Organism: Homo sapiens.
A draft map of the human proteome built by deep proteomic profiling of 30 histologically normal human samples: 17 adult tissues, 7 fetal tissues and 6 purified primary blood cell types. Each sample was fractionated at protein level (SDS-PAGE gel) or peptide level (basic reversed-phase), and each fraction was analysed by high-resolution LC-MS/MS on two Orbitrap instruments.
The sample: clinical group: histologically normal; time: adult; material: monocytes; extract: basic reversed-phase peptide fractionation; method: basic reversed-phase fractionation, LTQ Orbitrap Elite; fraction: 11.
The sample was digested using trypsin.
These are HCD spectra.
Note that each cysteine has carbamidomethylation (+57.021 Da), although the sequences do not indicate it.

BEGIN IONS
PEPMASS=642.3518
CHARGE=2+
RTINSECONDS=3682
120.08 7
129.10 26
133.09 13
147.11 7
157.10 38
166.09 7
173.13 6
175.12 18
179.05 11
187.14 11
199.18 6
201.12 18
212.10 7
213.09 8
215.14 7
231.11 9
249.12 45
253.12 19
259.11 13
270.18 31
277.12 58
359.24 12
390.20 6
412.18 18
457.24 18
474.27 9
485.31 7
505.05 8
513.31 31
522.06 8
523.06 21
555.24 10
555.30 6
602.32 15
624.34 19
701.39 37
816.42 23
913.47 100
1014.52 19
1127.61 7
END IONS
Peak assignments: 129.10 (a1), 157.10 (b1), 175.12 (y1), 187.14 (internal-LT-28), 213.09 (internal-PD), 215.14 (internal-LT), 270.18 (b2), 359.24 (y3), 457.24 (y8^2), 474.27 (y4), 555.24 (internal-PDVQD), 555.30 (y10-18^2), 602.32 (y5), 701.39 (y6), 816.42 (y7), 913.47 (y8), 1014.52 (y9), 1127.61 (y10)
Sequence: [+43.0058]-LLTPDVQDIAR - high, 99%
Theoretical neutral mass: 1282.6881 Da
Mass error: +0.7 ppm
Protein match: Cytohesin-4 (CYTH4, Q9UIA0)
Location: 88-98
Organism: Homo sapiens
Residues the ladder does not order: I9-A10